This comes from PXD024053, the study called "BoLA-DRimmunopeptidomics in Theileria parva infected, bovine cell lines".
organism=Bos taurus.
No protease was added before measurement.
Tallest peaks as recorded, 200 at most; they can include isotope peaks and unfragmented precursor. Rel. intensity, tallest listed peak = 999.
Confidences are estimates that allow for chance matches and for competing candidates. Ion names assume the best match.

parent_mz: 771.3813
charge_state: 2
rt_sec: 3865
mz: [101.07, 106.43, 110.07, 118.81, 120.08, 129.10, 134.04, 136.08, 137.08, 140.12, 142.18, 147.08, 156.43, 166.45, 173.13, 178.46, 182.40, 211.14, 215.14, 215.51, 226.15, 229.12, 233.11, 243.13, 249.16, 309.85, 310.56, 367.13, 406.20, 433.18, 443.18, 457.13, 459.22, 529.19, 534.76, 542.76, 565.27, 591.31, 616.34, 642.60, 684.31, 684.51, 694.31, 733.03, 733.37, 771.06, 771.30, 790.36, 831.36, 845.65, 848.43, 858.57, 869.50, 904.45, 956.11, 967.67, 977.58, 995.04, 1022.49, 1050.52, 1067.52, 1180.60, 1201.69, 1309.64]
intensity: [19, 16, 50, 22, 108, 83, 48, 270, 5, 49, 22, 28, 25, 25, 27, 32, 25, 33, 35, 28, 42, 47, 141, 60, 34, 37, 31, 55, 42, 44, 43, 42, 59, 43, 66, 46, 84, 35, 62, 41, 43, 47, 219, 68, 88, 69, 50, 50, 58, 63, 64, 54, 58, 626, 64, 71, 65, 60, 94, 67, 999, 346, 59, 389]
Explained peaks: 1067.52 b(9) | 904.45 b(8) | 1309.64 b(11) | 1180.60 b(10) | 136.08 immonium Y | 694.31 b(6) | 233.11 y(2) | 733.37 y(6)-H2O | 565.27 b(5) | 848.43 y(7) | 243.13 internal IE | 367.13 b(3) | 110.07 immonium H | 134.04 y(1) | 229.12 internal VE | 406.20 internal YIE | 215.14 internal IE-CO | 211.14 internal PL | 137.08 immonium Y M+1
Plausible peptides:
1. NHDVVEPLYIEVD 99%
Mods: none; Error: +4.6 ppm; Share of listed intensity explained: 62%; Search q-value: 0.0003; Species: Bos taurus; Measured neutral mass: 1540.748 Da